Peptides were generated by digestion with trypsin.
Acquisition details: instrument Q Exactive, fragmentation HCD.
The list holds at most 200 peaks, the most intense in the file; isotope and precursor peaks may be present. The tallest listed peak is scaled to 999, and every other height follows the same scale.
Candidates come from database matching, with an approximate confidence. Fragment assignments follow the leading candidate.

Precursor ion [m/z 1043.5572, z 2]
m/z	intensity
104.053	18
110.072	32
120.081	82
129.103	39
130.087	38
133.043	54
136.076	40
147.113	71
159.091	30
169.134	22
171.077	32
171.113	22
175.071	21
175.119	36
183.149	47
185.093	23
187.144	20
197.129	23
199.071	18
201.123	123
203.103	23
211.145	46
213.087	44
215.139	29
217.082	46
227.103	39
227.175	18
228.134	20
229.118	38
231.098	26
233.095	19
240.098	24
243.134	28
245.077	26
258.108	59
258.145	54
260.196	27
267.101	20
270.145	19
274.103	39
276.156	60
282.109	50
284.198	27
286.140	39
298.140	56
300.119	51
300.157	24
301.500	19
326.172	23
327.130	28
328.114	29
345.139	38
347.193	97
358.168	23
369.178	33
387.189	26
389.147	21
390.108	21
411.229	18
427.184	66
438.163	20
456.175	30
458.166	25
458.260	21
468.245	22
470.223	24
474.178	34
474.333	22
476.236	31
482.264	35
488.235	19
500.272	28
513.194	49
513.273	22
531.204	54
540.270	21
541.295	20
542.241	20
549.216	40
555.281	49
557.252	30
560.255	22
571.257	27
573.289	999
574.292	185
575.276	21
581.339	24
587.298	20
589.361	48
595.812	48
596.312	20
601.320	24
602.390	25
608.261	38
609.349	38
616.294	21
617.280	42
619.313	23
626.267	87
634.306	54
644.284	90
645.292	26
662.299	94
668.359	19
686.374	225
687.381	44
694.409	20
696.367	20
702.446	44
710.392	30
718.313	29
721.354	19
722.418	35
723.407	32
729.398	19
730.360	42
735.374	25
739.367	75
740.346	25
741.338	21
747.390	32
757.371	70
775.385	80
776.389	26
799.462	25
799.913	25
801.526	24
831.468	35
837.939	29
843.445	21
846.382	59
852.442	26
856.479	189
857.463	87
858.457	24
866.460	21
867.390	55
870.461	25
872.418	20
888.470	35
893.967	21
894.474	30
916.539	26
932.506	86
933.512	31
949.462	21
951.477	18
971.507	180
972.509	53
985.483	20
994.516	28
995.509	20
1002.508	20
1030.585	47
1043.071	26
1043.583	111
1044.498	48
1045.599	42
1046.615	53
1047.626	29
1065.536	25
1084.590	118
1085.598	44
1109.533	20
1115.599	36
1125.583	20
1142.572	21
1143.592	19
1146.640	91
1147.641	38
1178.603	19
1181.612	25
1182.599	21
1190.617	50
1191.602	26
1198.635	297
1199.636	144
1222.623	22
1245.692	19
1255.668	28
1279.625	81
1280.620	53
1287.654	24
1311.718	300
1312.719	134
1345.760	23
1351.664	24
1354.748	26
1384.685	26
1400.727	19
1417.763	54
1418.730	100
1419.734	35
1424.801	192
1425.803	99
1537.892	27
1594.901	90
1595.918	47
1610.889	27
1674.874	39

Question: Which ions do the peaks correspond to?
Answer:
mz,ion
129.103,y1-18
130.087,y1-17
147.113,y1
171.113,int GL
175.071,b2
183.149,int LP-28
199.071,int SE-18
201.123,int LD-28
211.145,int LP
217.082,int SE
227.103,int PE
227.175,int LL
228.134,int LN
229.118,int LD
258.108,b3-18
258.145,y2-18
274.103,int SEG
276.156,y2
284.198,int GLL
286.140,int LDG
298.140,int PEA
300.157,int EGL
345.139,b4-18
347.193,y3
387.189,int SEGL
427.184,int PEAE
476.236,y4
531.204,b6-18
549.216,b6
555.281,y5-18
573.289,y5
574.292,y5 iso1
634.306,a7
644.284,b7-18
645.292,b7-18 iso1
662.299,b7
668.359,y6-18
686.374,y6
687.381,y6 iso1
747.390,a8
757.371,b8-18
775.385,b8
776.389,b8 iso1
799.462,y7
856.479,y8
870.461,b9-18
888.470,b9
971.507,y9
972.509,y9 iso1
985.483,b10-17
1002.508,b10
1084.590,y10
1085.598,y10 iso1
1115.599,b11
1181.612,y11-17
1198.635,y11
1199.636,y11 iso1
1287.654,b13
1311.718,y12
1312.719,y12 iso1
1400.727,b14
1424.801,y13
1425.803,y13 iso1
1537.892,y14
1594.901,y15
1595.918,y15 iso1

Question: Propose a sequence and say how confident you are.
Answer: SSTSEGLLLNLDGLLPEAEK (0.90)

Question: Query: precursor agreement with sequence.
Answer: The theoretical value, m/z 1043.5493, yields a relative error of +7.5 ppm.

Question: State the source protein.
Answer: Mitochondrial ribosomal protein L1 (MRPL1, A0A8V0XS57, Gallus gallus), residues 472 to 491.